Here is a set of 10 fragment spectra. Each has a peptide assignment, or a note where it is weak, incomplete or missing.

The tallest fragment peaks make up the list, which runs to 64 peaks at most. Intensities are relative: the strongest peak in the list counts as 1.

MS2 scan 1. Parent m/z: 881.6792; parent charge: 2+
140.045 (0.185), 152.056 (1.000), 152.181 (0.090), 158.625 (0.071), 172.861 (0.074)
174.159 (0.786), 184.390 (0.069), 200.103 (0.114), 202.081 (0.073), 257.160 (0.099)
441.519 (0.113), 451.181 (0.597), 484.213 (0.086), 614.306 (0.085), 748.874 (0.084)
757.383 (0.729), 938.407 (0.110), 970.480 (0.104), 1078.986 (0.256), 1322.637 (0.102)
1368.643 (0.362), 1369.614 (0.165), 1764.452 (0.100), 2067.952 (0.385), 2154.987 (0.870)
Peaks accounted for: -
Ranked matches: unidentified

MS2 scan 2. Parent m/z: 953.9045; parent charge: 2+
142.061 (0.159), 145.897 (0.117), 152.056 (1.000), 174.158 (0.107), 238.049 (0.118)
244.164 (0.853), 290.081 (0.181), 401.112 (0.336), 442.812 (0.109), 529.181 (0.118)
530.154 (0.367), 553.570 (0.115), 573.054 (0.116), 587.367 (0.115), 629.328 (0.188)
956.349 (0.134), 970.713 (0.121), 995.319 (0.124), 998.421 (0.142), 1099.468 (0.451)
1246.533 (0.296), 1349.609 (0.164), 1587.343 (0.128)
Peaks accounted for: 244.164 (y_2+) | 998.421 (y_8+) | 1099.468 (y_9+) | 1246.533 (y_10+) | 401.112 (b_3-NH3+) | 529.181 (b_4-H2O+) | 530.154 (b_4-NH3+) | 290.081 (int. EC[+57.0215])
Ranked matches: {"QEC[+57.0215]ELFTC[+57.0215]SDQTYPK isolated at M+1": "90%"}

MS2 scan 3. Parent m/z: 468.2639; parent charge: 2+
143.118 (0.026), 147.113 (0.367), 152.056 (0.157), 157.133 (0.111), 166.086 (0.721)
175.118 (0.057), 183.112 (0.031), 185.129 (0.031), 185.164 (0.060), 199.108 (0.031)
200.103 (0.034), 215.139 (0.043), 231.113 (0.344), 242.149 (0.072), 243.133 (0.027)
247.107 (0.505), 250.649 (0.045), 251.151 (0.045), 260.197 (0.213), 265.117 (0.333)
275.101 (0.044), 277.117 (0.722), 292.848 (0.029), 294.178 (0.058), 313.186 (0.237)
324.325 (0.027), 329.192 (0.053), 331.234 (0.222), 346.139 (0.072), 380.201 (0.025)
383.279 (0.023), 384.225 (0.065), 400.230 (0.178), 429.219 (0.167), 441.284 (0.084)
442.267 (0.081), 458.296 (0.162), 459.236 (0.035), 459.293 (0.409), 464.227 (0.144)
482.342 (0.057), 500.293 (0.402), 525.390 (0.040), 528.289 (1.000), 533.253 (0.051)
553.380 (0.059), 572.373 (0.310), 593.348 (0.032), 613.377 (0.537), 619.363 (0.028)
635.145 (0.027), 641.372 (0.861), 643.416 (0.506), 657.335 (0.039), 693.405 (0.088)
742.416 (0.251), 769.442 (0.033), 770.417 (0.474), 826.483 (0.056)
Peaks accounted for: 147.113 (y_1+) | 260.197 (y_2+) | 331.234 (y_3+) | 459.293 (y_4+) | 572.373 (y_5+) | 643.416 (y_6+) | 441.284 (y_4-H2O+) | 442.267 (y_4-NH3+) | 275.101 (b_2-H2O+) | 346.139 (b_3-H2O+) | 265.117 (a_2+) | 313.186 (int. ALQ) | 384.225 (int. ALQA)
Ranked matches: {"EYALQALK": "95%"}

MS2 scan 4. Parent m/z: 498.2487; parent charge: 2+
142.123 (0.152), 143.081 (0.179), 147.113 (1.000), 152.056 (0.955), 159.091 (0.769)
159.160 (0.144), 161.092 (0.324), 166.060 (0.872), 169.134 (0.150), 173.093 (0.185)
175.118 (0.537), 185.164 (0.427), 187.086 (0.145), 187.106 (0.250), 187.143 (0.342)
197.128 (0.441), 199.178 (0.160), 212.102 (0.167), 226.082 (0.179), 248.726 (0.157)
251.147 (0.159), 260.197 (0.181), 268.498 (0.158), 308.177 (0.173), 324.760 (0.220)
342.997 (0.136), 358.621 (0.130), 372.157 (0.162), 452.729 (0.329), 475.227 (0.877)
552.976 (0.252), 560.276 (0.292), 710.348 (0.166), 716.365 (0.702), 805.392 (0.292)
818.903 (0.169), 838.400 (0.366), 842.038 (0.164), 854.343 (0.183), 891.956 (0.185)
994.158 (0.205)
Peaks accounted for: -
Ranked matches: unknown

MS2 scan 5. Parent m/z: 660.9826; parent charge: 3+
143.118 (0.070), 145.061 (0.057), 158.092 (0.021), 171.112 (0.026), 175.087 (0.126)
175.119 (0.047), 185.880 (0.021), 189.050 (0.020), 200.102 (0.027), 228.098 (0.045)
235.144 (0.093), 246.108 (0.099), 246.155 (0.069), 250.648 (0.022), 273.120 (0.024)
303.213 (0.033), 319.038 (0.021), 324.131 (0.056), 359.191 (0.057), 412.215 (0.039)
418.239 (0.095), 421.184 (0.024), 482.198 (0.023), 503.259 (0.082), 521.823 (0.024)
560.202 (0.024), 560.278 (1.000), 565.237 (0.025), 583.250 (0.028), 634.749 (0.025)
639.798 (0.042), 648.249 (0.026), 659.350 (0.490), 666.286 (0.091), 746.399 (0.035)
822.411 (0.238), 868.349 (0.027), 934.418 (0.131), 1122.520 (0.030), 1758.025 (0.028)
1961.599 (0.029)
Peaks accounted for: -
Ranked matches: unidentified

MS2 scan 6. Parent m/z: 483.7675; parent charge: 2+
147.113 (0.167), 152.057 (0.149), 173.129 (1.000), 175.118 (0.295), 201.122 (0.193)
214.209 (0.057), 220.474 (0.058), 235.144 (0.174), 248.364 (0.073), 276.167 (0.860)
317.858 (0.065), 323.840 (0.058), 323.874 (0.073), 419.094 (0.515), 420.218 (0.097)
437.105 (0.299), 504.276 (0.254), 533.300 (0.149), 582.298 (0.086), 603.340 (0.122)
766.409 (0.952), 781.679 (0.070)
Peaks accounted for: 175.118 (y_1+) | 276.167 (y_2+) | 504.276 (y_4+) | 603.340 (y_5+) | 766.409 (y_6+) | 201.122 (b_2+) | 173.129 (a_2+)
Ranked matches: {"SIYVLDTR": "90%"}

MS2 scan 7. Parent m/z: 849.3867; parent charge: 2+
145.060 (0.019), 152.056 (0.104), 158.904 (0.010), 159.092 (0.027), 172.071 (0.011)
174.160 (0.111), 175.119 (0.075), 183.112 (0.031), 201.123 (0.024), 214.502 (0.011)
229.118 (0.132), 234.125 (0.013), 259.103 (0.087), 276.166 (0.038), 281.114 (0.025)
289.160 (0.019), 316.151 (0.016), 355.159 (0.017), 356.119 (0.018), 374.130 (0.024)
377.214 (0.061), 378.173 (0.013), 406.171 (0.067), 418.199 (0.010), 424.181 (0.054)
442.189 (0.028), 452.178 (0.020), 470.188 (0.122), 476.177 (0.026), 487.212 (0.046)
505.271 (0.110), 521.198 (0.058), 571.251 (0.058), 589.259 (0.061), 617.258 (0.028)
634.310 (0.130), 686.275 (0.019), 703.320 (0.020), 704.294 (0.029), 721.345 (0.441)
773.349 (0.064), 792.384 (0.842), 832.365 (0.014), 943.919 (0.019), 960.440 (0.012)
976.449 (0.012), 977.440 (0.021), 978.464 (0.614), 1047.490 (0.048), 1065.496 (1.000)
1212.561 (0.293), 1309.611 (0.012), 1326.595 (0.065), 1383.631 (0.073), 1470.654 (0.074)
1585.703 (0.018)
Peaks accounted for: -
Ranked matches: no reliable match

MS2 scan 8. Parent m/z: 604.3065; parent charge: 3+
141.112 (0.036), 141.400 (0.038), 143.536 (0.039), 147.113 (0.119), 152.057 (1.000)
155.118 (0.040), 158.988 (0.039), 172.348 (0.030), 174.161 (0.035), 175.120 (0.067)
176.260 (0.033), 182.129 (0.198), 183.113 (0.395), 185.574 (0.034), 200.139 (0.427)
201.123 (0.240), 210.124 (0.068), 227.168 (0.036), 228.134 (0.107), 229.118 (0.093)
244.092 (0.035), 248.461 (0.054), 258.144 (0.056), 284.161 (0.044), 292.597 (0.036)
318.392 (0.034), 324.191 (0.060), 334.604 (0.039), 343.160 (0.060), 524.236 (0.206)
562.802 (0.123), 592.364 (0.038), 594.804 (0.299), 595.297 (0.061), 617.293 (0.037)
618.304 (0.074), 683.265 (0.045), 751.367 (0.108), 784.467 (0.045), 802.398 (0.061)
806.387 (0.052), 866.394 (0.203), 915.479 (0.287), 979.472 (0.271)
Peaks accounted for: -
Ranked matches: no confident match

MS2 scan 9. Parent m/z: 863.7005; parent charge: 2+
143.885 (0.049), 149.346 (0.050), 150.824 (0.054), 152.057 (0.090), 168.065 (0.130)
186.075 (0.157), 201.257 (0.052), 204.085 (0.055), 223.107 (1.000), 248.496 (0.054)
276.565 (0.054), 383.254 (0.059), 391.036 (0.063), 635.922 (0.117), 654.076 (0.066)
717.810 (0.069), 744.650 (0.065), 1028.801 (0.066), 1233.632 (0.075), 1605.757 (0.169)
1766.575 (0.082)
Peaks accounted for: -
Ranked matches: none found

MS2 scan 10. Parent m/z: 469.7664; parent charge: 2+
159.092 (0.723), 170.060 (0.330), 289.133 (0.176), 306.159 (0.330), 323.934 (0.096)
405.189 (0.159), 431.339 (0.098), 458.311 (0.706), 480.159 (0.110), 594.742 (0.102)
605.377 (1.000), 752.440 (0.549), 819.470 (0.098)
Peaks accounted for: 458.311 (y_4+) | 605.377 (y_5+) | 752.440 (y_6+) | 306.159 (a_2+) | 159.092 (imm. W)
Ranked matches: {"WFFVLAR": "85%"}

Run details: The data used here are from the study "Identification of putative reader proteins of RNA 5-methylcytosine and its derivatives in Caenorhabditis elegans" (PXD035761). organism=Caenorhabditis elegans. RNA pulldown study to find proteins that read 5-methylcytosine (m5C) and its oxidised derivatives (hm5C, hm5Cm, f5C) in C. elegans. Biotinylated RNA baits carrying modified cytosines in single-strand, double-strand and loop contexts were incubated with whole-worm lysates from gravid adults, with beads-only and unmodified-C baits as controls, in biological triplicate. Whole-worm lysate pulldown with biotinylated modified RNA baits; TCEP reduction, iodoacetamide alkylation, Lys-C/trypsin digestion, C18 desalting; nano RP-LC (50 cm EASY-Spray C18, 4 h gradient) on Q Exactive, DDA top-15 HCD; MaxQuant, iBAQ. Cleavage enzyme: trypsin. Run on Q Exactive. Peaks come from MaxQuant's processed lists, in which most multiply charged fragments are given as 1+.